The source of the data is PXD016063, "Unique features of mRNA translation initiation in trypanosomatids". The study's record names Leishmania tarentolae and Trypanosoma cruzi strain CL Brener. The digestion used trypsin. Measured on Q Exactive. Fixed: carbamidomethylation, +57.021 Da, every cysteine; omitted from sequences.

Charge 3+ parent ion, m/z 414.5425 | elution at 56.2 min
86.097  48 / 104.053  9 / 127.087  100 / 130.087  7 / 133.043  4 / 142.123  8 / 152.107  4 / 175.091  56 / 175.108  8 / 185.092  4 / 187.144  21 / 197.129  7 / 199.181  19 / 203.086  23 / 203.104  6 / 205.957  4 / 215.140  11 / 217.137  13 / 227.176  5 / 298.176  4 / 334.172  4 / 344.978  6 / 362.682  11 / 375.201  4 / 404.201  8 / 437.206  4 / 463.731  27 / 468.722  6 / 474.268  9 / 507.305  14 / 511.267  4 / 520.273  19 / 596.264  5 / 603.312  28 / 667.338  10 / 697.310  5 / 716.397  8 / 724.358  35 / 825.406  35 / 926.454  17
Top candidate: AMLTTGCGFRK
Est. probability: 0.99
PTMs: only the fixed ones
Chemical formula: C52H88N16O15S2
Calculated monoisotopic mass: 1240.6056 Da
Mass error: +0.0 ppm
Bond coverage: 6 of 10
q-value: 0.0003
Protein: Ribosomal protein S27, putative (Tc00.1047053506963.14, Q4DN73)
Position in protein: 72-82
Species: Trypanosoma cruzi
Observed mass: 1240.606 Da
Residues whose order the peaks leave open: A1-M2, G8-K11
Ion assignments: [(175.091, "a(2)"), (86.097, "imm. L/I"), (825.406, "y(7)"), (724.358, "y(6)"), (463.731, "y(8)++"), (203.086, "b(2)"), (187.144, "internal LT-CO"), (520.273, "y(9)++"), (926.454, "y(8)"), (507.305, "y(4)"), (215.140, "internal LT"), (362.682, "y(6)++"), (667.338, "y(5)"), (104.053, "imm. M"), (404.201, "y(7)-H2O++"), (175.108, "internal TT-CO"), (130.087, "y(1)-NH3"), (197.129, "internal LT-H2O"), (203.104, "internal TT"), (334.172, "y(5)++"), (185.092, "internal TT-H2O"), (133.043, "imm. C(cam)"), (511.267, "y(9)-H2O++")]